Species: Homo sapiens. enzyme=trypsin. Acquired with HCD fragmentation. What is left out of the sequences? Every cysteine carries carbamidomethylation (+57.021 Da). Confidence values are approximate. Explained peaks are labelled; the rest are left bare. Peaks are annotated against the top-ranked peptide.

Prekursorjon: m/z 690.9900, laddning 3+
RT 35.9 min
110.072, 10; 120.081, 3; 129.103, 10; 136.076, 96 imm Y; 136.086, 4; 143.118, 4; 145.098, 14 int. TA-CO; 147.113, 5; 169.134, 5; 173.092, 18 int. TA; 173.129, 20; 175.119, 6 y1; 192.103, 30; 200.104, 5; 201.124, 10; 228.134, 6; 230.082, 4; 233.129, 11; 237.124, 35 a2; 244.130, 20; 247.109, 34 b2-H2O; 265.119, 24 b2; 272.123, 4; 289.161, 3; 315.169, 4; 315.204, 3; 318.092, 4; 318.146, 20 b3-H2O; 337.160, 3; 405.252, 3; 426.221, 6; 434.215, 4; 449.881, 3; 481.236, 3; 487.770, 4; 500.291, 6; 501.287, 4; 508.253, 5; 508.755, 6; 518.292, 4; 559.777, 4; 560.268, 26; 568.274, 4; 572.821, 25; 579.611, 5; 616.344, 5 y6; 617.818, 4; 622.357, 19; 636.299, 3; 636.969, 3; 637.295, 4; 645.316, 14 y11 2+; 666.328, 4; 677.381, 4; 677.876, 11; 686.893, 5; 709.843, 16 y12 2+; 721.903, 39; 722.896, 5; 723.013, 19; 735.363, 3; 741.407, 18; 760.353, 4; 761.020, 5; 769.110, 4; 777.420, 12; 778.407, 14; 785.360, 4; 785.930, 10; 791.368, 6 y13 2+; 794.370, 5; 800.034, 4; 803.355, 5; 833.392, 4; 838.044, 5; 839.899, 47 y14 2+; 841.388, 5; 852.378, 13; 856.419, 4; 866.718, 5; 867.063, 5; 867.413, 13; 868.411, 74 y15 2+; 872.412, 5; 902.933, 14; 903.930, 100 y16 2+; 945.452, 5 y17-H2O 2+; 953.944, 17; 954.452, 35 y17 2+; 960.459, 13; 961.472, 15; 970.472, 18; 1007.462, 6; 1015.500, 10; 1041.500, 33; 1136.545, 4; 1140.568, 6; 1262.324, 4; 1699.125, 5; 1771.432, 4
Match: YTAGPYECEIRN[Deamidated]PVSASR
Probability correct: 0.99
Lower-ranked matches: none
PTMs: deamidation on N12
Intensity explained: 44%
Cleavages seen: 9 of 17
Observed mass: 2069.948 Da